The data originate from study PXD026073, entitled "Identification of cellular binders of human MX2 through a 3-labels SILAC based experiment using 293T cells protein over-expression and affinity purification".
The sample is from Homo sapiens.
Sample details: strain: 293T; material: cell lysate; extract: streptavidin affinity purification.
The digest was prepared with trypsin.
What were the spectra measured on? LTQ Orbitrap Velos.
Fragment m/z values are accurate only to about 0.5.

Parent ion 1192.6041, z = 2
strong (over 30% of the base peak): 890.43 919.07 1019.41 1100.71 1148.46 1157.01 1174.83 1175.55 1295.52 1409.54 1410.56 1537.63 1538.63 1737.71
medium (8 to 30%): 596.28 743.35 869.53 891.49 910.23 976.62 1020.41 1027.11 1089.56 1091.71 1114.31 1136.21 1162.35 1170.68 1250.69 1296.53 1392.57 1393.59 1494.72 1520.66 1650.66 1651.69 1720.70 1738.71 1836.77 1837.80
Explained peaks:
596.28,y4
743.35,y5
890.43,y6
1019.41,y7
1148.46,y8
1295.52,y9
1409.54,y10
1537.63,y11
1650.66,y12
1737.71,y13
869.53,y13++
1836.77,y14
919.07,y14++
976.62,y15++
1027.11,y16++
1100.71,y17++
1136.21,y18++
1089.56,b10
1494.72,b13
1392.57,y10-NH3
1520.66,y11-NH3
1720.70,y13-NH3
891.49,y6 M+1
1020.41,y7 M+1
1296.53,y9 M+1
1393.59,y10-NH3 M+1
1410.56,y10 M+1
1538.63,y11 M+1
1651.69,y12 M+1
1738.71,y13 M+1
1837.80,y14 M+1
Match: LAFTDVSIKNFEEFFNLH[Carbamidomethyl]R
P(correct): 70%
Other contenders: something else - 30%
Precursor neutral mass: 2383.194 Da